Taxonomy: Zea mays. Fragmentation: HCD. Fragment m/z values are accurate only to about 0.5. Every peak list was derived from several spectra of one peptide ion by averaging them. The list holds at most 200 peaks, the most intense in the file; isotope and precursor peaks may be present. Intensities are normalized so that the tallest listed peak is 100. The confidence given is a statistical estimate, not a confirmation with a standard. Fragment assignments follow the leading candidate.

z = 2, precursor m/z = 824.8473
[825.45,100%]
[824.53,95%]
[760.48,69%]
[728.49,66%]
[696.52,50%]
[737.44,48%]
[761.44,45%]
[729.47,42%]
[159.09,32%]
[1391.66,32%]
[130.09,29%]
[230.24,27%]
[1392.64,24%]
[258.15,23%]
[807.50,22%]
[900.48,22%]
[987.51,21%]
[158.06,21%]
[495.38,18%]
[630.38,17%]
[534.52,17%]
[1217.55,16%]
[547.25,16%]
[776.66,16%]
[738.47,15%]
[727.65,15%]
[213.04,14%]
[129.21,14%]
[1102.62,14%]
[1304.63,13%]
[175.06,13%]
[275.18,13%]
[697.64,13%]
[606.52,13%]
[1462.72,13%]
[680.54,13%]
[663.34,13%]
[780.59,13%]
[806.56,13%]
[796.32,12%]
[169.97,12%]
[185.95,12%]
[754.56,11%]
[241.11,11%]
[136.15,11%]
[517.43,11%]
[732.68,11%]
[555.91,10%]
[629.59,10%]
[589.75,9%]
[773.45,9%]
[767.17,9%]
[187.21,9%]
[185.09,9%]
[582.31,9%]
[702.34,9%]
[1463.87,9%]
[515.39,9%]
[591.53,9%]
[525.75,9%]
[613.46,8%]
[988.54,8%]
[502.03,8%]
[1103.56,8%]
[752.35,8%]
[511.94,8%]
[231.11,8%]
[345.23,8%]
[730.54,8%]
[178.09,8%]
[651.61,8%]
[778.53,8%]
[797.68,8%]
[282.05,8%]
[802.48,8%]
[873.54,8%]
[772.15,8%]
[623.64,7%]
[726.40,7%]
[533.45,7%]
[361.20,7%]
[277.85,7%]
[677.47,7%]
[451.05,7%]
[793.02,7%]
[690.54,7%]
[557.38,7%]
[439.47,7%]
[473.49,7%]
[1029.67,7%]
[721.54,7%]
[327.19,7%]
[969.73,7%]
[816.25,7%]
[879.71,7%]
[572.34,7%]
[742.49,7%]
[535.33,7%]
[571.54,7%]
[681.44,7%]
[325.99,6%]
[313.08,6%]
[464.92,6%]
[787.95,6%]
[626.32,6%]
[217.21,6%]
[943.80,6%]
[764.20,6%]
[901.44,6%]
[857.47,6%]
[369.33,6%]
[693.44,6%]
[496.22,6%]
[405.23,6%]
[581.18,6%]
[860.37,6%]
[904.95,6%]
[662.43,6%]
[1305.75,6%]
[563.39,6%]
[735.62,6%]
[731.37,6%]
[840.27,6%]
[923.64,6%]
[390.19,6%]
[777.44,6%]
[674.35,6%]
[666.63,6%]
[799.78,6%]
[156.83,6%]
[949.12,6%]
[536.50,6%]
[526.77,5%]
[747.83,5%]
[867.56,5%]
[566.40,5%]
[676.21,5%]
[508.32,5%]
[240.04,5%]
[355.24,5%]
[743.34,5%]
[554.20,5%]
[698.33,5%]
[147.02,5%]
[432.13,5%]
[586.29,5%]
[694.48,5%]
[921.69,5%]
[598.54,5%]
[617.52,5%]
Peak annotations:
* 147.02 = y1 +K
* 275.18 = y3 +GA
* 495.38 = y5 +GY
* 737.44 = y8 +GGQ
* 900.48 = y9 +Y
* 987.51 = y10 +S
* 1102.62 = y11 +D
* 1217.55 = y12 +D
* 1304.63 = y13 +S
* 1391.66 = y14 +S
* 696.52 = y14²⁺
* 1462.72 = y15 +A
* 258.15 = b2 +WA
* 345.23 = b3 +S
* 432.13 = b4 +S
* 547.25 = b5 +D
* 663.34 = y7-NH3
* 240.04 = b2-H2O
* 327.19 = b3-H2O
* 230.24 = a2
* 136.15 = immonium Y
* 496.22 = y5+i
* 738.47 = y8+i
* 901.44 = y9+i
* 988.54 = y10+i
* 1103.56 = y11+i
* 1305.75 = y13+i
* 1392.64 = y14+i
* 1463.87 = y15+i
Call: WASSDDSYGGQGYGAK 0.99
Formula: C71H97N19O27; Matched intensity: 25%